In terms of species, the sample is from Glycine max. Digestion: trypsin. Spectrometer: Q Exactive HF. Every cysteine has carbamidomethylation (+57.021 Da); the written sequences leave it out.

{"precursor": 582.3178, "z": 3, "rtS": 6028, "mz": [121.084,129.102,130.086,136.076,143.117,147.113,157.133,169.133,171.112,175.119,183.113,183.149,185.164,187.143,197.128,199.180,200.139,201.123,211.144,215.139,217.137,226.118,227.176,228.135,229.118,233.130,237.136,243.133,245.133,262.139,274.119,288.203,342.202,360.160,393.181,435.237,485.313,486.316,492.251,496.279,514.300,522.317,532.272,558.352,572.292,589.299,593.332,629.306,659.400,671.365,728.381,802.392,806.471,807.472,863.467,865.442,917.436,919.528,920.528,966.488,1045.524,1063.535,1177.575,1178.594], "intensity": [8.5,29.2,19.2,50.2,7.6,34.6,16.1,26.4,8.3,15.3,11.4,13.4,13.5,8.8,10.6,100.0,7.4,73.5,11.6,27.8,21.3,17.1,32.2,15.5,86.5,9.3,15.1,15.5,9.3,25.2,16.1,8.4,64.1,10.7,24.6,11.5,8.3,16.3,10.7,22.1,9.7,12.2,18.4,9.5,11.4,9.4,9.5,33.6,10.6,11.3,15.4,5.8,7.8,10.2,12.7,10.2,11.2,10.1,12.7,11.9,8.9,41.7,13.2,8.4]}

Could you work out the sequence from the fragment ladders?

The precursor sits at m/z 582.3178 with charge 3+, so the neutral mass is 1743.932 Da.

y ladder as read from the C-terminus, with water plus a proton (19.018) as the base:
y1 147.113: +128.095 = K
y2 262.139: +115.026 = D
y3 393.181: +131.042 = M
y4 492.251: +99.070 = V
y5 629.306: +137.055 = H
y6 728.381: +99.075 = V
y7 865.442: +137.061 = H
y8 966.488: +101.046 = T
y9 1063.535: +97.047 = P
y10 1177.575: +114.040 = N
Delta (MH+ - last y): 567.36 = a stretch that the mass alone does not identify

The b series is read from the N-terminus and starts from a proton (1.007):
b2 227.176: +226.169 = a gap consistent with L/I + L/I
b3 342.202: +115.026 = D

b 342.202 plus y 1177.575 differs from the neutral mass plus two protons by 226.17 = a gap consistent with L/I + L/I

What the steps support is [226.169]D[226.17]NPTHVHVMDK; they leave the rest open.

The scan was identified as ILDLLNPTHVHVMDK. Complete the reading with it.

226.169 = IL (calculated 226.168)
226.17 = LL (calculated 226.168)
Whole peptide: calculated 1743.934 Da, measured 1743.932.

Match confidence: 99%
Fragment annotation: 147.11 (y1+), 262.14 (y2+), 393.18 (y3+), 492.25 (y4+), 629.31 (y5+), 728.38 (y6+), 865.44 (y7+), 966.49 (y8+), 1063.54 (y9+), 532.27 (y9++), 1177.58 (y10+), 589.30 (y10++), 227.18 (b2+), 342.20 (b3+), 129.10 (y1-H2O+), 130.09 (y1-NH3+), 1045.52 (y9-H2O+), 199.18 (a2+), 435.24 (int(PTHV)), 572.29 (int(PTHVH)), 671.37 (int(PTHVHV))